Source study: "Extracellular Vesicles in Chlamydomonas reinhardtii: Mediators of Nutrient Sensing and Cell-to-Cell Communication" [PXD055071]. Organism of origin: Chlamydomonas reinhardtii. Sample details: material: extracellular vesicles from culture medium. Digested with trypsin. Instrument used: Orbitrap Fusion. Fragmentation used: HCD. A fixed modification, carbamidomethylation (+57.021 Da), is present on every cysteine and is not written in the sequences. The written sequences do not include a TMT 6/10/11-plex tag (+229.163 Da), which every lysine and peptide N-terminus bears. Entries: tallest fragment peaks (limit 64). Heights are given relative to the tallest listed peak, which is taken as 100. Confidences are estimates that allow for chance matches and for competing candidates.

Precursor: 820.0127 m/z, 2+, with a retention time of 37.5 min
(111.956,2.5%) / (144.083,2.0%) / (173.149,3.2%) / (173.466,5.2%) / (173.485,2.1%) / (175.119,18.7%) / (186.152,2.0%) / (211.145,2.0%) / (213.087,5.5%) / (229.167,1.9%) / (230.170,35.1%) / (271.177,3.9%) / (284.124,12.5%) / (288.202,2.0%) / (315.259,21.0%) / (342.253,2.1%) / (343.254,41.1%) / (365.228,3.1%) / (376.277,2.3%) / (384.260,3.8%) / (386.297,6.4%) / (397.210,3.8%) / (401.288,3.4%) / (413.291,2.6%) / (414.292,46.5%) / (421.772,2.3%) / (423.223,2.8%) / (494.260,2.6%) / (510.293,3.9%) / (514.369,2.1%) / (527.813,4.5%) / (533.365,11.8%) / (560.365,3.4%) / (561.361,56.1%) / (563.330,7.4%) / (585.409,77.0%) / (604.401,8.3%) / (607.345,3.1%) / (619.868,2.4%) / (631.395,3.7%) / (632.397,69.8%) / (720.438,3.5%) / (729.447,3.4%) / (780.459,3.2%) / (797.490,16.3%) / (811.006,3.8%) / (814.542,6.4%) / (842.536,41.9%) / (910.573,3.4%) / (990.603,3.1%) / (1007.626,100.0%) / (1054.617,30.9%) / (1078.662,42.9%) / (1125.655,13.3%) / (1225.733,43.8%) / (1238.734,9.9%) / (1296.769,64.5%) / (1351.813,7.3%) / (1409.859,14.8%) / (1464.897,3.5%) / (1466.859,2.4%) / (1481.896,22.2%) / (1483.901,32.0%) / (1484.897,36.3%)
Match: LAFAPLPDALLIR (0.99)
PTMs: only the fixed ones
Formula: C76[13C]4H132N17[15N]O18
Calculated mass: 1638.0072 Da
Error: +2.3 ppm
Explained intensity: 84%
Bonds covered: 11 of 12
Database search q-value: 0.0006
Precursor neutral mass: 1638.011 Da
Fragment ions:
(111.956,2.5%) unassigned / (144.083,2.0%) unassigned / (173.149,3.2%) unassigned / (173.466,5.2%) unassigned / (173.485,2.1%) unassigned / (175.119,18.7%) y1 / (186.152,2.0%) unassigned / (211.145,2.0%) internal PL / (213.087,5.5%) internal PD / (229.167,1.9%) unassigned / (230.170,35.1%) intact tag / (271.177,3.9%) y2-NH3 / (284.124,12.5%) internal PDA / (288.202,2.0%) y2 / (315.259,21.0%) a1 / (342.253,2.1%) unassigned / (343.254,41.1%) b1 / (365.228,3.1%) unassigned / (376.277,2.3%) unassigned / (384.260,3.8%) y3-NH3 / (386.297,6.4%) a2 / (397.210,3.8%) internal LPDA / (401.288,3.4%) y3 / (413.291,2.6%) unassigned / (414.292,46.5%) b2 / (421.772,2.3%) unassigned / (423.223,2.8%) internal PLPD / (494.260,2.6%) internal PLPDA / (510.293,3.9%) internal PDALL / (514.369,2.1%) y4 / (527.813,4.5%) unassigned / (533.365,11.8%) a3 / (560.365,3.4%) unassigned / (561.361,56.1%) b3 / (563.330,7.4%) unassigned / (585.409,77.0%) y5 / (604.401,8.3%) a4 / (607.345,3.1%) internal PLPDAL / (619.868,2.4%) unassigned / (631.395,3.7%) unassigned / (632.397,69.8%) b4 / (720.438,3.5%) unassigned / (729.447,3.4%) b5 / (780.459,3.2%) y7-NH3 / (797.490,16.3%) y7 / (811.006,3.8%) precursor-H2O 2+ / (814.542,6.4%) a6 / (842.536,41.9%) b6 / (910.573,3.4%) y8 / (990.603,3.1%) y9-NH3 / (1007.626,100.0%) y9 / (1054.617,30.9%) b8 / (1078.662,42.9%) y10 / (1125.655,13.3%) b9 / (1225.733,43.8%) y11 / (1238.734,9.9%) b10 / (1296.769,64.5%) y12 / (1351.813,7.3%) b11 / (1409.859,14.8%) unassigned / (1464.897,3.5%) b12 / (1466.859,2.4%) unassigned / (1481.896,22.2%) unassigned / (1483.901,32.0%) unassigned / (1484.897,36.3%) unassigned